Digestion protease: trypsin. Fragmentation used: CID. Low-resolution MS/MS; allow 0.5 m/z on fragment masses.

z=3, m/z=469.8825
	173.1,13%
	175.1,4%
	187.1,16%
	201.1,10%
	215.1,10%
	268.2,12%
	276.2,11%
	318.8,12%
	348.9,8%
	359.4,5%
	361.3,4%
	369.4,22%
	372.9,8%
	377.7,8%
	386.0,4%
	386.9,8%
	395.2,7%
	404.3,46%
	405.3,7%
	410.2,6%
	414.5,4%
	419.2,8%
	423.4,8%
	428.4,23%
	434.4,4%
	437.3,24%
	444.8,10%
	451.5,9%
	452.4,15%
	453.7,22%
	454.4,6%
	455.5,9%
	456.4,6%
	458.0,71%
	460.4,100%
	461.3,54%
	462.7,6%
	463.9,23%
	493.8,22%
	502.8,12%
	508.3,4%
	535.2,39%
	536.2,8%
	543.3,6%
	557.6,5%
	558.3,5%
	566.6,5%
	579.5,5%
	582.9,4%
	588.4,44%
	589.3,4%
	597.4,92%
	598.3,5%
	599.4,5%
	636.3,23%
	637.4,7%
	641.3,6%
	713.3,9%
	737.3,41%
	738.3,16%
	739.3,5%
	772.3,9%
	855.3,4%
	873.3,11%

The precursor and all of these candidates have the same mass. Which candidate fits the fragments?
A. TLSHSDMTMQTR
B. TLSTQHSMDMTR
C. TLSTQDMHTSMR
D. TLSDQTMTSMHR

A, peptide TLSHSDMTMQTR. Ion types: b and y; matched: 16 for A, 6 for B, 7 for C and 3 for D.

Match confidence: 0.99
Peak labels: 597.4 y10(2+), 404.3 y3, 588.4 y10-H2O(2+), 535.2 y4, 437.3 b8(2+), 463.9 prec-H2O(3+), 428.4 b8-H2O(2+), 636.3 y5, 493.8 b9-H2O(2+), 187.1 a2, 502.8 b9(2+), 318.8 y5(2+), 268.2 y4(2+), 873.3 b8, 276.2 y2, 215.1 b2, 772.3 b7, 386.9 b7(2+), 377.7 b7-H2O(2+), 536.2 y4 iso1, 405.3 y3 iso1, 637.4 y5 iso1, 641.3 b6, 508.3 b5-H2O, 175.1 y1